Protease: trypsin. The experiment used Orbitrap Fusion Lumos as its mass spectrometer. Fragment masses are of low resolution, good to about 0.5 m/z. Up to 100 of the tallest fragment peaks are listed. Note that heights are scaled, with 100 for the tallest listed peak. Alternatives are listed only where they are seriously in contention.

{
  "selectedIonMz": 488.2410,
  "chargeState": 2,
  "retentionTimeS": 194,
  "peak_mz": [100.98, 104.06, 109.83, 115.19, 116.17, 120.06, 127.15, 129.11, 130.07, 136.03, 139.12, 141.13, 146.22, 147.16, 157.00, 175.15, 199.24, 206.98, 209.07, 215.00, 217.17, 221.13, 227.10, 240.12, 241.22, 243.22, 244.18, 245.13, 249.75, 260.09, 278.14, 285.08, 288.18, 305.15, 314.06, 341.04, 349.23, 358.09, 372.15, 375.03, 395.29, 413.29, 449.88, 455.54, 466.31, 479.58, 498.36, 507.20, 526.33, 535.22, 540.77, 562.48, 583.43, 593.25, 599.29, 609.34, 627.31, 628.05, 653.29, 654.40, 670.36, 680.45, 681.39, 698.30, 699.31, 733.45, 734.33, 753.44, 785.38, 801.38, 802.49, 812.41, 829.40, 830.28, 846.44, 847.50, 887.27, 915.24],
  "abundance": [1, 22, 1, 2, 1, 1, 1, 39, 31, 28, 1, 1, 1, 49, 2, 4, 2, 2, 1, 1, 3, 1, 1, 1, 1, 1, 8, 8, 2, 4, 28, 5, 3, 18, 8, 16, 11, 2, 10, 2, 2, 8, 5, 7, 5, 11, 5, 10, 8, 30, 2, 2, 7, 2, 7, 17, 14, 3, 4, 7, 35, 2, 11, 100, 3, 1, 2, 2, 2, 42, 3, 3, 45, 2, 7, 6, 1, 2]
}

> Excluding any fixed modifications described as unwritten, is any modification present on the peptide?
Yes. Modification list: oxidation on M3.

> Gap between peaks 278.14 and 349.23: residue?
Between the peaks lies a gap of 71.09, matching alanine (A), for which the residue mass is 71.04.

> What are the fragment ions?
147.16 [y1 +K]; 278.14 [y2 +M]; 349.23 [y3 +A]; 734.33 [y6 +M[Oxidation]HT]; 526.33 [b4]; 627.31 [b5 +T]; 698.30 [b6 +A]; 829.40 [b7 +M]; 129.11 [y1-18]; 260.09 [y2-18]; 372.15 [b3-17]; 609.34 [b5-18]; 680.45 [b6-18]; 681.39 [b6-17]; 812.41 [b7-17]; 498.36 [a4]; 599.29 [a5]; 479.58 [p-18(2+)]; 104.06 [M immonium]; 699.31 [b6 13C]; 830.28 [b7 13C]

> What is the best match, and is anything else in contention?
* QIM[Oxidation]HTAMK (strong)

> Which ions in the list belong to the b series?
b4, b5, b6 and b7.

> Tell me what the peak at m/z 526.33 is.
m/z 526.33 is b4: the first 4 residues (QIMH), charge 1+.

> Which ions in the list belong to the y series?
y1, y2, y3 and y6.